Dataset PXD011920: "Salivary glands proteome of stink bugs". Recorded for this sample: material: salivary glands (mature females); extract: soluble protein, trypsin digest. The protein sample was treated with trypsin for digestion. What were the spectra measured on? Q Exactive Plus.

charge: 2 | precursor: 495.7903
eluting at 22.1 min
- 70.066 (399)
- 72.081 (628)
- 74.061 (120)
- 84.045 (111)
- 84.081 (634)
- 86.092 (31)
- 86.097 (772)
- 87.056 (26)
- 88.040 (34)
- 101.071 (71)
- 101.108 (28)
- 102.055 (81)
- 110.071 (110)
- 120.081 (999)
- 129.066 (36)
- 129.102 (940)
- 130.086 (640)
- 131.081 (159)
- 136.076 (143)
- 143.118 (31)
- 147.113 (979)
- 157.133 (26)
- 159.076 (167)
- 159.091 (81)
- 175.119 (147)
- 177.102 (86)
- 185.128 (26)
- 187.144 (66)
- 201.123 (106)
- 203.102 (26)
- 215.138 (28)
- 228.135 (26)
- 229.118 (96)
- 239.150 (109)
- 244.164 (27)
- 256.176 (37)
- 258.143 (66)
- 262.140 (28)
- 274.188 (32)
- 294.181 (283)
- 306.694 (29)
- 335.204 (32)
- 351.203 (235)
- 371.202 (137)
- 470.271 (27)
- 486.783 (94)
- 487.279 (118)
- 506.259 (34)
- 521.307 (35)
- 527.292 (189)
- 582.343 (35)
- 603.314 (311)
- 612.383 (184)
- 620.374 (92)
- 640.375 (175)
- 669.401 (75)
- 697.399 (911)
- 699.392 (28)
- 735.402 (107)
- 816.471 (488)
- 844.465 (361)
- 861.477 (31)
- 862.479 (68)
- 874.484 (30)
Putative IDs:
#1 VRDVGLGFK	99%
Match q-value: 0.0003 | Precursor neutral mass: 989.566 Da
Marked peaks:
| m/z | ion |
|---|---|
| 72.081 | immonium V |
| 84.081 | immonium K-NH3 |
| 86.097 | immonium L/I |
| 88.040 | immonium D |
| 101.108 | immonium K |
| 120.081 | immonium F |
| 129.102 | y1-H2O |
| 130.086 | y1-NH3 |
| 147.113 | y1 |
| 228.135 | GLG internal |
| 239.150 | b2-NH3 |
| 256.176 | b2 |
| 294.181 | y2 |
| 351.203 | y3 |
| 371.202 | b3 |
| 470.271 | b4 |
| 486.783 | p-H2O^2 |
| 487.279 | p-NH3^2 |
| 521.307 | y5 |
| 527.292 | b5 |
| 612.383 | a6 |
| 620.374 | y6 |
| 640.375 | b6 |
| 669.401 | a7 |
| 697.399 | b7 |
| 735.402 | y7 |
| 816.471 | a8 |
| 844.465 | b8 |
| 874.484 | y8-NH3 |